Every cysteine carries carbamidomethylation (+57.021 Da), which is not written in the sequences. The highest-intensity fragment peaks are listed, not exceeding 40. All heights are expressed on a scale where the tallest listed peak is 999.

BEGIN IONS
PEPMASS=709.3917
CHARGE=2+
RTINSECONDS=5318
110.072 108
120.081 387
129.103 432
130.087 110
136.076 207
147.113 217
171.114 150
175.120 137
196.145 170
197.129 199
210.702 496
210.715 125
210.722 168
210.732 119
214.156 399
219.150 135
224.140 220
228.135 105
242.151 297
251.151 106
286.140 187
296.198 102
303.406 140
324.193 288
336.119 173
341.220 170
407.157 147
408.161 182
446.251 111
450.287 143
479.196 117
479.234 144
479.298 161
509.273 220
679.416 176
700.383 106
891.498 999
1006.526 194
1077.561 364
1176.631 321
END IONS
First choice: QLVADPDSLKGFK, probability 0.99
Chemical formula: C64H104N16O20
Calculated monoisotopic mass: 1416.7613 Da
Intensity explained: 63%
Bonds covered: 7 of 12
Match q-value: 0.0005
Measured neutral mass: 1416.769 Da
Order not shown by the fragments: Q1-L2, P6-D7, S8-L9, K10-F12
Peak labels: y1 (147.113) | y4 (479.298) | y6 (679.416) | y8 (891.498) | y8^2 (446.251) | y9 (1006.526) | y10 (1077.561) | y11 (1176.631) | b2 (242.151) | b3 (341.220) | y1-H2O (129.103) | y1-NH3 (130.087) | b2-H2O (224.140) | b3-NH3 (324.193) | b5-H2O (509.273) | a2 (214.156) | p-H2O^2 (700.383) | VA internal (171.114) | VAD internal (286.140) | imm(F) (120.081)

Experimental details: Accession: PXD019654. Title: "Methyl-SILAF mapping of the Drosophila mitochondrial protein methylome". Sample organism: Drosophila melanogaster. For digestion, trypsin was used. MS/MS fragmentation: HCD.